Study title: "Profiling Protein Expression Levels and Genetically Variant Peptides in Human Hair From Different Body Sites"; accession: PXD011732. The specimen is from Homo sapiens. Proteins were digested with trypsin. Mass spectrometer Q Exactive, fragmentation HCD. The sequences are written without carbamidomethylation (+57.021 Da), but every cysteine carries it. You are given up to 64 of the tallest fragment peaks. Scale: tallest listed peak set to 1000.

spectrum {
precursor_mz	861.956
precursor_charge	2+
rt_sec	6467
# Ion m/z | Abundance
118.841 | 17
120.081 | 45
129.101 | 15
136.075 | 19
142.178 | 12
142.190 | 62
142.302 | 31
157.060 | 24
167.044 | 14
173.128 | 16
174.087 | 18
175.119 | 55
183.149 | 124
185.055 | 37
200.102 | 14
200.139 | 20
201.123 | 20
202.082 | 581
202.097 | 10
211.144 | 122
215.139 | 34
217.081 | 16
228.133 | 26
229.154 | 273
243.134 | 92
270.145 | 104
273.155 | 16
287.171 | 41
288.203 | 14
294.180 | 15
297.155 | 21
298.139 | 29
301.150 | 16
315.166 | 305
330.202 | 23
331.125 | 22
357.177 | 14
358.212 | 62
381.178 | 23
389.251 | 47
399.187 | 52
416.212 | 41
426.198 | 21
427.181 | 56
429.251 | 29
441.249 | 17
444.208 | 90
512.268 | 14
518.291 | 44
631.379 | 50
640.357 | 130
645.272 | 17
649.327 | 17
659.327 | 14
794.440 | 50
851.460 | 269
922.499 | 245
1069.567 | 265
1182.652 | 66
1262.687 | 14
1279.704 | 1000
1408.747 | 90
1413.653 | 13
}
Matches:
* SNLEPLFAGYIETLR - 99%
Elemental formula: C79H123N19O24
Theoretical neutral mass: 1721.8988 Da
Share of listed intensity explained: 82%
Protein match: Keratin, type II cuticular Hb3 (KRT83, P78385)
Position in protein: 154-168
Taxon: Homo sapiens
Measured neutral mass: 1721.897 Da
Residues the ladder does not order: S1-N2
Interpreted peaks: F immonium = 120.081 | Y immonium = 136.075 | a2 = 174.087 | y1 = 175.119 | int(PL-CO) = 183.149 | b2-NH3 = 185.055 | int(NL-CO) = 200.139 | b2 = 202.082 | int(PL) = 211.144 | int(TL) = 215.139 | int(NL) = 228.133 | int(LE) = 243.134 | a3 = 287.171 | y2 = 288.203 | b3-H2O = 297.155 | b3-NH3 = 298.139 | b3 = 315.166 | int(NLE) = 357.177 | int(PLF) = 358.212 | y3 = 389.251 | a4 = 416.212 | b4-H2O = 426.198 | b4-NH3 = 427.181 | int(PLFA) = 429.251 | b4 = 444.208 | y4 = 518.291 | y5 = 631.379 | y11 2+ = 640.357 | y6 = 794.440 | y7 = 851.460 | y8 = 922.499 | y9 = 1069.567 | y10 = 1182.652 | y11-NH3 = 1262.687 | y11 = 1279.704 | y12 = 1408.747